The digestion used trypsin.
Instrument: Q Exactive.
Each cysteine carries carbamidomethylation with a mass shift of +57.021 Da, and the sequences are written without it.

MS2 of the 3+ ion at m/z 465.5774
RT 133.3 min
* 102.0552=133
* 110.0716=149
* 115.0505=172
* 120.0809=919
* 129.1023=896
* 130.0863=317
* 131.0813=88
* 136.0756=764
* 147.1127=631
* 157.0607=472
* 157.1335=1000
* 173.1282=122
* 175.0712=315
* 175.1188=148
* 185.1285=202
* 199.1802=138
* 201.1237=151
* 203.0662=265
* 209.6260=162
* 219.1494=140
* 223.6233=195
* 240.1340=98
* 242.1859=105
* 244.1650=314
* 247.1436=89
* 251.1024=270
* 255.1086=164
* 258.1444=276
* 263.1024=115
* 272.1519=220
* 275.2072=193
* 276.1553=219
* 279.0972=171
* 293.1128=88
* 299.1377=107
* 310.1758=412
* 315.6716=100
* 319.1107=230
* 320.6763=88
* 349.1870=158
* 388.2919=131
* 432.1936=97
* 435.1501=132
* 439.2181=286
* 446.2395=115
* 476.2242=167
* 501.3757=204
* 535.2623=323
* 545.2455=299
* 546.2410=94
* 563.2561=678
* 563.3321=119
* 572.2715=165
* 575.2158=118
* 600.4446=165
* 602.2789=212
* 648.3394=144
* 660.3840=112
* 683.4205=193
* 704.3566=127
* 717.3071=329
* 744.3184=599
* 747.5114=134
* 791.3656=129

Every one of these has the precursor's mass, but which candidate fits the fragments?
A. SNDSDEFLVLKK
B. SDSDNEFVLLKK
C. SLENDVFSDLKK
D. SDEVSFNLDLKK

SDSDNEFVLLKK, labeled B.

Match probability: 0.99
Peak labels: 102.06 = imm(E) | 120.08 = imm(F) | 129.10 = y1-H2O | 130.09 = y1-NH3 | 147.11 = y1 | 175.07 = a2 | 203.07 = b2 | 275.21 = y2 | 388.29 = y3 | 501.38 = y4 | 600.44 = y5 | 747.51 = y6
Likely co-fragmented peptide: DRFGSIDYYEK [z=3] - 276.16 = y2 | 439.22 = y3 | 476.22 = b4 | 563.26 = b5 | 602.28 = y4 | 717.31 = y5 | 791.37 = b7